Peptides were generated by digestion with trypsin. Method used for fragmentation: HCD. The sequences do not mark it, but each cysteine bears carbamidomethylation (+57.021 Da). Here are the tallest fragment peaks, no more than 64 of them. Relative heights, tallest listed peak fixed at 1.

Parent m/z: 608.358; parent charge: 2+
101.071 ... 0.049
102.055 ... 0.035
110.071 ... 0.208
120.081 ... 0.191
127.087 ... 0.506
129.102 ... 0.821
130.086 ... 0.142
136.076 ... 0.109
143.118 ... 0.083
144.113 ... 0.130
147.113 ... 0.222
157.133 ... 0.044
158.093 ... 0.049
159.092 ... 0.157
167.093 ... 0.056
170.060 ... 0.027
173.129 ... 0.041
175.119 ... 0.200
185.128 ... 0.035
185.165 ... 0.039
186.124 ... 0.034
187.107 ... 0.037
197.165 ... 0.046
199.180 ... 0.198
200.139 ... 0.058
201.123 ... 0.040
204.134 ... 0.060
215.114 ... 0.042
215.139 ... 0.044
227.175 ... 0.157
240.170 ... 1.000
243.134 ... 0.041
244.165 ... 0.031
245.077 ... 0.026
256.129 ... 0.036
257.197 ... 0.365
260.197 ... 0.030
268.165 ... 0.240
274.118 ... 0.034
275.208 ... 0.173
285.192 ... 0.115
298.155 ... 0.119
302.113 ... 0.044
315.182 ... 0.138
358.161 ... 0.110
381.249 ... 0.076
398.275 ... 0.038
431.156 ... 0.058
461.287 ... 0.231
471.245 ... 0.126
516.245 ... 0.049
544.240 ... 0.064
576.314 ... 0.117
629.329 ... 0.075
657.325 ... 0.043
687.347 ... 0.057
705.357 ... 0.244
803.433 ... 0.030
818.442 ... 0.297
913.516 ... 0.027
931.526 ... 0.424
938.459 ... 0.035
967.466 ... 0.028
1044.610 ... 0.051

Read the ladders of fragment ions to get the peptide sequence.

Precursor m/z 608.358, charge 2+, neutral mass 1214.701 Da.

With water plus a proton (19.018) as the starting point, the y ladder from the C-terminus reads:
y1 147.113: +128.095 = K
y2 275.208: +128.095 = K
y3 461.287: +186.079 = W
y4 576.314: +115.027 = D
y5 705.357: +129.043 = E
y6 818.442: +113.085 = L/I
y7 931.526: +113.084 = L/I
y8 1044.610: +113.084 = L/I
The whole peptide (MH+) lies 171.10 above the last y ion, matching K with the terminal +43.01

b series read N-terminus first; origin at a proton (1.007):
b2 285.192: +284.185 = a gap that may be K + R (this step gives no order)
b3 398.275: +113.083 = L/I

The match is the peptide (+43.01)-KILIEDWKK. Its calculated mass is 1214.702 Da. The mass differences alone cannot distinguish L from I.

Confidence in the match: very high
Interpreted peaks: 129.102 y(1)-H2O, 931.526 y(7), 257.197 a(2), 818.442 y(6), 705.357 y(5), 268.165 b(2)-NH3, 461.287 y(3), 147.113 y(1), 275.208 y(2), 159.092 imm(W), 130.086 y(1)-NH3, 144.113 a(1), 471.245 LIED internal, 576.314 y(4), 285.192 b(2), 358.161 IED internal, 381.249 b(3)-NH3, 544.240 IEDW internal, 431.156 EDW internal, 687.347 y(5)-H2O, 1044.610 y(8), 398.275 b(3), 102.055 imm(E), 913.516 y(7)-H2O